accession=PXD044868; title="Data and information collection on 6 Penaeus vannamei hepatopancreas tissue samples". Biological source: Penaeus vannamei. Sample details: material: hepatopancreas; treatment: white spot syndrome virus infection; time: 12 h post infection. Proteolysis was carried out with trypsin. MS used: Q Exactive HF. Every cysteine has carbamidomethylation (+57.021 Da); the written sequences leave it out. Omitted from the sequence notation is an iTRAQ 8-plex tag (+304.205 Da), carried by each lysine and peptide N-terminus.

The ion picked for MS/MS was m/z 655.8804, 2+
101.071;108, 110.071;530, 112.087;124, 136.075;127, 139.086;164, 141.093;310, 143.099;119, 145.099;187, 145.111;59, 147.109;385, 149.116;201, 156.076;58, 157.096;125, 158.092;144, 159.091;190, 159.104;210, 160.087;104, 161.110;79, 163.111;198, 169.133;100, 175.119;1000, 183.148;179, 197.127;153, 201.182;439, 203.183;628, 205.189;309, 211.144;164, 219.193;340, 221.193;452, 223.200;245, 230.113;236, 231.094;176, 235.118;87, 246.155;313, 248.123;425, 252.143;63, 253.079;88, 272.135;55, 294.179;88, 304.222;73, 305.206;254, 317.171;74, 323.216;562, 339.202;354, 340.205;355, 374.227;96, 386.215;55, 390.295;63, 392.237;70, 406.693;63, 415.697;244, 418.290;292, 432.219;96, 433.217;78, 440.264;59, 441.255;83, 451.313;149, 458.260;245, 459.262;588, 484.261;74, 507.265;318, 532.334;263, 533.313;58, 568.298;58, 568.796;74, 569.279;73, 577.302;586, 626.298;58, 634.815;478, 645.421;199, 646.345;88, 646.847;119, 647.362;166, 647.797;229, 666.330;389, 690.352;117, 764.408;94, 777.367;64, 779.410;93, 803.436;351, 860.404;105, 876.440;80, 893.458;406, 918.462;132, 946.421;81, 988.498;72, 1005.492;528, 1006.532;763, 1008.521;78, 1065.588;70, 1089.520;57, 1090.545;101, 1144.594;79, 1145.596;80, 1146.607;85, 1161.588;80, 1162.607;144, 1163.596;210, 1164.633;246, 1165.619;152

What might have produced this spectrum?
LNLPHGEAR
Certainty: 99%

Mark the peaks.
175.119  y1
110.071  H immonium
893.458  y8
666.330  y6
246.155  y2
418.290  b1
532.334  b2
645.421  b3
647.362  p-NH3^2
158.092  y1-NH3
112.087  R-NH3 immonium
432.219  y4
779.410  y7
876.440  y8-NH3
569.279  y5
1065.588  b7
390.295  a1
440.264  b5^2
533.313  b7^2